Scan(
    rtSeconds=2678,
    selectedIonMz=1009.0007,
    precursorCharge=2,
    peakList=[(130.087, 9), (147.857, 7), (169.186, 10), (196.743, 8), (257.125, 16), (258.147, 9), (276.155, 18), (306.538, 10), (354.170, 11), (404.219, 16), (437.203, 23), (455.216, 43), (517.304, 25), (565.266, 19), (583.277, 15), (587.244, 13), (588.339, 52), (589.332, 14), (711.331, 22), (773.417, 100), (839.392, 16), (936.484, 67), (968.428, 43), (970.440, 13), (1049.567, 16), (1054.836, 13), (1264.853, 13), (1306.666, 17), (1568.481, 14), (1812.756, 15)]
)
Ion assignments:
mz,ion
130.087,y(1)-NH3
257.125,int(QQ)
258.147,y(2)-H2O
276.155,y(2)
354.170,b(3)
404.219,y(3)
437.203,b(4)-H2O
455.216,b(4)
517.304,y(4)
565.266,b(5)-H2O
583.277,b(5)
588.339,y(5)
711.331,b(6)
773.417,y(7)
839.392,b(7)
936.484,y(8)
968.428,b(8)
1049.567,y(9)
1306.666,y(11)
Assignment: (-17.03)-QELTQQQELYGQALQEK - 0.99
Monoisotopic mass: 2015.9800 Da; Explained intensity: 81%; Backbone bonds with an ion: 12 of 16; Protein: Coiled-coil alpha-helical rod protein 1 (CCHCR1, Q8TD31); Location: 588-604; Protein's organism: Homo sapiens; Observed mass: 2015.987 Da; Residues the ladder does not order: Q1-L3, G11-Q12, E16-K17

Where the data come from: organism=Homo sapiens. Protease for the digest: trypsin. Precursor fragmentation: HCD.